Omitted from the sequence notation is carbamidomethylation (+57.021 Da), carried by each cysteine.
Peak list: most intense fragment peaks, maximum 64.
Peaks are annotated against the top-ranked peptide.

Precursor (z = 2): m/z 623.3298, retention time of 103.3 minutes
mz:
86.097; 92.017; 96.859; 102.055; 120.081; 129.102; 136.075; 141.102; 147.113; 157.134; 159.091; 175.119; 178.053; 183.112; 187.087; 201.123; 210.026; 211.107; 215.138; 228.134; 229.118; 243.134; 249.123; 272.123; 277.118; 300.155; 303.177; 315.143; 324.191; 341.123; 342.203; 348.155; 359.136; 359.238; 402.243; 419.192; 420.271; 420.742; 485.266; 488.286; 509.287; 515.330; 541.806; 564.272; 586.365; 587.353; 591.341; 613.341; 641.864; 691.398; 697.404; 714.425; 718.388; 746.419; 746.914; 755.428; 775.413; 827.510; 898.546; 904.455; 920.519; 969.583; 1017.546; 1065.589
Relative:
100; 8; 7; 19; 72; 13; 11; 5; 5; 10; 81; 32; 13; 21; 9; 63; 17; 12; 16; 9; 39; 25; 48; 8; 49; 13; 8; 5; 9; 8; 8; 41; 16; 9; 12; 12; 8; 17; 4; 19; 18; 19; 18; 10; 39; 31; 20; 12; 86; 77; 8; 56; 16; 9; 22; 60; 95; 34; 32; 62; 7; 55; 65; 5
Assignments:
y1 +R: 175.119
y3 +LA: 359.238
y4 +E: 488.286
y5 +V: 587.353
y6 +M: 718.388
y7 +G: 775.413
y8 +E: 904.455
y9 +L: 1017.546
b2 +EV: 229.118
b3 +L: 342.203
b2-18: 211.107
b3-18: 324.191
a1: 102.055
a2: 201.123
internal LEG: 300.155
imm(L/I): 86.097
Candidates:
- EVLEGMVELAR [very strong]
PTMs: none
Precursor error: +1.3 ppm
Matched intensity: 34%
Bond coverage: 8 of 10
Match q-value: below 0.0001
Source protein: Glutamate-pyruvate aminotransferase AlaA (PA2828, Q9I015)
Residues: 187-197
Species: Pseudomonas aeruginosa
Likely co-fragmented peptide: FEAALQALVQR [z=2] - b2 277.118, y2 303.177, b3 348.155, y3 402.243, b4 419.192, y4 515.330, y5 586.365, y6 714.425, y7 827.510, y8 898.546, y9 969.583

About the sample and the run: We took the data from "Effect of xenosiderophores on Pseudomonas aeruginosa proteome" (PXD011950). Source species: Pseudomonas aeruginosa PAO1. Conditions of this sample: strain: PAO1; material: cell lysate; medium: iron-starvation medium. The digestion used trypsin. Measured on Q Exactive.